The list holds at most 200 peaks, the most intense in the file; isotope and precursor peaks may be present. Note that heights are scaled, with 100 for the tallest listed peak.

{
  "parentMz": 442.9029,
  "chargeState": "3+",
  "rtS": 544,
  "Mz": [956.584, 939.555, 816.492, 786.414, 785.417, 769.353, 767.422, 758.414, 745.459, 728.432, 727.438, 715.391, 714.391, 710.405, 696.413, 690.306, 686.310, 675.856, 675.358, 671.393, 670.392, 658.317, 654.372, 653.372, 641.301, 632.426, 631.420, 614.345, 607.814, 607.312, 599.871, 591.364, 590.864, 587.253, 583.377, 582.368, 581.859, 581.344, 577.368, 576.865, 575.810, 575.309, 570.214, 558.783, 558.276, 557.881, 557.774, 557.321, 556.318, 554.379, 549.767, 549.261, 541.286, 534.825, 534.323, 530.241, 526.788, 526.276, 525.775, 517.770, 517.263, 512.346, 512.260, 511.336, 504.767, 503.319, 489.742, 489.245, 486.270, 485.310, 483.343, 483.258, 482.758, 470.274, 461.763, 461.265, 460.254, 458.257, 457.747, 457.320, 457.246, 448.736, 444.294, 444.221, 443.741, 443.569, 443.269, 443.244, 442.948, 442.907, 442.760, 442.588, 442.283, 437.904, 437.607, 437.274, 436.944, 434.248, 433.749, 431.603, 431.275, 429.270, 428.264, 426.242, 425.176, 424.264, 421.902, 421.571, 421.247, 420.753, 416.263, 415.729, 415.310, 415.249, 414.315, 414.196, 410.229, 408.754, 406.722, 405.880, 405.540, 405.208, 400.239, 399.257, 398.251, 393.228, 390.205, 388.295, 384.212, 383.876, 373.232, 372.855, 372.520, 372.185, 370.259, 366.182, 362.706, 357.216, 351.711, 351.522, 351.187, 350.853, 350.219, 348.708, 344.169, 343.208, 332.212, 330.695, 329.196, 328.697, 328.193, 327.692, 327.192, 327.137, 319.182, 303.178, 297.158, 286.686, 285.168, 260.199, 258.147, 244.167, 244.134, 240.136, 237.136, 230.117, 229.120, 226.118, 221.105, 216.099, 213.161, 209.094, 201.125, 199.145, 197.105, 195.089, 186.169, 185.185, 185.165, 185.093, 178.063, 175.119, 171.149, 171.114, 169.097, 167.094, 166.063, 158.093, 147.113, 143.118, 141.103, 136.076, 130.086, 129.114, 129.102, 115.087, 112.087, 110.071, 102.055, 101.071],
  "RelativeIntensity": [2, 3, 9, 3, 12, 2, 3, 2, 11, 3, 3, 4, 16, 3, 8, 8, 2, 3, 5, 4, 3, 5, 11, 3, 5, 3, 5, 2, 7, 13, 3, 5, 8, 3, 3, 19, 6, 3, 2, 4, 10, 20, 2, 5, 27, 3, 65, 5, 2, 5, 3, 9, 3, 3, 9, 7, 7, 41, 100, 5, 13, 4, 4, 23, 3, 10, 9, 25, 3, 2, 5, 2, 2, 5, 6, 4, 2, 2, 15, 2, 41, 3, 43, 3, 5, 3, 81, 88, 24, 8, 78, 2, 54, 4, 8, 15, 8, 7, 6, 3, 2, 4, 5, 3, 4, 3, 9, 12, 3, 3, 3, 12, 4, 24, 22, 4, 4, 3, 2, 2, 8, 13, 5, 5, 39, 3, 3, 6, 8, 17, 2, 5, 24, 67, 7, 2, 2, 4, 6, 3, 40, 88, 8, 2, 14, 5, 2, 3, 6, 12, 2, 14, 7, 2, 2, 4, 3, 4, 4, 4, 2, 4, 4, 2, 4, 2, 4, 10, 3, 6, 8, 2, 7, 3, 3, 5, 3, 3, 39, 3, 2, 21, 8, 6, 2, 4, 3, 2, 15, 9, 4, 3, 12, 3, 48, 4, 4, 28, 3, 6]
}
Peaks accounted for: 175.119 (y1+) | 303.178 (y3+) | 416.263 (y4+) | 286.686 (y5++) | 415.729 (y7++) | 489.245 (y8++) | 557.774 (y9++) | 372.185 (y9+++) | 607.312 (y10++) | 405.208 (y10+++) | 213.161 (b2+) | 350.219 (b3+) | 158.093 (y1-NH3+) | 285.168 (y3-H2O+) | 398.251 (y4-H2O+) | 406.722 (y7-H2O++) | 457.246 (y8-CH4SO++) | 525.775 (y9-CH4SO++) | 549.261 (y9-NH3++) | 575.309 (y10-CH4SO++) | 332.212 (b3-H2O+) | 185.165 (a2+) | 421.571 (precursor-CH4SO+++) | 442.907 (precursor+++) | 102.055 (imm(E)) | 110.071 (imm(H)) | 112.087 (imm(R-NH3)) | 129.114 (imm(R)) | 186.169 (a2+ isotope) | 372.520 (y9+++ isotope) | 372.855 (y9+++ 2nd isotope) | 399.257 (y4-H2O+ isotope) | 405.540 (y10+++ isotope) | 421.902 (precursor-CH4SO+++ isotope) | 457.747 (y8-CH4SO++ isotope) | 489.742 (y8++ isotope) | 526.276 (y9-CH4SO++ isotope) | 549.767 (y9-NH3++ isotope) | 558.276 (y9++ isotope) | 558.783 (y9++ 2nd isotope) | 575.810 (y10-CH4SO++ isotope) | 607.814 (y10++ isotope)
Proposed sequence: LVHM[+15.9949]EERLGAR [99%]
Mods: oxidation on M4
Molecular formula: C55H95N19O17S
Monoisotopic mass: 1325.6874 Da
Precursor error: -0.4 ppm
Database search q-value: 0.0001
Protein's organism: Akkermansia muciniphila

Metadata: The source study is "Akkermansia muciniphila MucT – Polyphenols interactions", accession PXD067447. Sample: Akkermansia muciniphila ATCC BAA-835. The sample: strain: MucT (ATCC BAA-835); material: cells; medium: basal medium; treatment: vehicle control; time: 21 h. Proteins were digested with trypsin. Data were collected with HCD fragmentation on Orbitrap Exploris 480.